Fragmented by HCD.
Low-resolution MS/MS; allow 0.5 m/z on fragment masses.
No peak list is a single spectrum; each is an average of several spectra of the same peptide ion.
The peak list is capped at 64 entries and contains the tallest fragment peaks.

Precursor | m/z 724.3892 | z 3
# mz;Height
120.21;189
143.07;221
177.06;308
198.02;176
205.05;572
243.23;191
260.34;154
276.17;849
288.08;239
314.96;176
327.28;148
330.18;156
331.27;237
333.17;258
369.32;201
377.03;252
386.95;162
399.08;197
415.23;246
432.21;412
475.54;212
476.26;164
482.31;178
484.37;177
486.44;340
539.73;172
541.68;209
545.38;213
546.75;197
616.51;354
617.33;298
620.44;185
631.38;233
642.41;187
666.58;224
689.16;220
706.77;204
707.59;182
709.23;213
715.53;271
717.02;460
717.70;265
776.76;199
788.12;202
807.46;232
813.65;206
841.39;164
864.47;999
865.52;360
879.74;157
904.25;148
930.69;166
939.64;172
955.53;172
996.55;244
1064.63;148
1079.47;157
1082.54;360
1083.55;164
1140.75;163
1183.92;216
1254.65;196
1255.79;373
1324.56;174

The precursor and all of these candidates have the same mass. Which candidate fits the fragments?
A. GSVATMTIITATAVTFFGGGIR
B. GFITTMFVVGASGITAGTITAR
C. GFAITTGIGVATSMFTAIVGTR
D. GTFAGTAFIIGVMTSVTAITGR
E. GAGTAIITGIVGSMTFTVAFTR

C, peptide GFAITTGIGVATSMFTAIVGTR. Ion matches (b and y): 3 for A, 3 for B, 13 for C, 3 for D and 3 for E.

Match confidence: 99%
Labelled peaks:
- 120.21: immonium F
- 177.06: a2
- 205.05: b2
- 276.17: y2 or b3
- 333.17: y3
- 415.23: y4-NH3
- 432.21: y4
- 545.38: y5 or b12^2+
- 616.51: y6
- 841.39: y17^2+
- 864.47: y8
- 865.52: y8 isotope
- 939.64: b20-H2O^2+ or y19-H2O^2+
- 1082.54: y10
- 1083.55: y10 isotope
- 1254.65: y12